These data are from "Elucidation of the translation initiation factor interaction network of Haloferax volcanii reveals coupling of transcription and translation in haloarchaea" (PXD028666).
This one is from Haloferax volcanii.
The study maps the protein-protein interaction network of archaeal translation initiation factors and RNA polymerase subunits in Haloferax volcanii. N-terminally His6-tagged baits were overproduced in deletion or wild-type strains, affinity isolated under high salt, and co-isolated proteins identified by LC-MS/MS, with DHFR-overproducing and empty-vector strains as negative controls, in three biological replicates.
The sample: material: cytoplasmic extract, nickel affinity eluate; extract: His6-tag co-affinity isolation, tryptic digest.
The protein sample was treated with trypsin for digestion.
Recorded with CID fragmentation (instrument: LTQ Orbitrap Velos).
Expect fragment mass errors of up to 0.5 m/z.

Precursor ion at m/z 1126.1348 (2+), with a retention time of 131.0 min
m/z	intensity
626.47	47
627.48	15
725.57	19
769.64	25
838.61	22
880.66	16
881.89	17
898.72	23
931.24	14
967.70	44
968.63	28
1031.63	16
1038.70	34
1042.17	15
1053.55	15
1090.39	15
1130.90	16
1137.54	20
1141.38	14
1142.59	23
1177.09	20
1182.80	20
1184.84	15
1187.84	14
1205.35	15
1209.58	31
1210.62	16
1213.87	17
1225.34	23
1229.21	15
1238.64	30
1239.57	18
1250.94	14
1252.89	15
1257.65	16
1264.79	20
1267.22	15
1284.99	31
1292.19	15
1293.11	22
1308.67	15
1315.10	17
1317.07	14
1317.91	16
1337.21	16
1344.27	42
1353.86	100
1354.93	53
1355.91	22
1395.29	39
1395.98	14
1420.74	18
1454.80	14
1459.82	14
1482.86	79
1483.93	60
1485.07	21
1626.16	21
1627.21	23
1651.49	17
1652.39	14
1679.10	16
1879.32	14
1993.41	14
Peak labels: 769.64 [y7], 898.72 [y8 +E], 1213.87 [y11 +SLD], 1284.99 [y12 +A], 1626.16 [y15 +VLE], 626.47 [b6], 725.57 [b7 +V], 838.61 [b8 +L], 967.70 [b9 +E], 1038.70 [b10 +A], 1353.86 [b13 +SLD], 1482.86 [b14 +E], 1679.10 [b16 +PV], 880.66 [y8-H2O], 627.48 [b6+i], 968.63 [b9+i], 1354.93 [b13+i], 1483.93 [b14+i], 1627.21 [y15+i]
Suggested sequence: SGRPLDVLEASLDEPVTVLLK (very strong, 99%)
Mods: none | Formula: C100H171N25O33 | Precursor error: +3.5 ppm | Cleavages seen: 8 of 20 | Precursor neutral mass: 2250.255 Da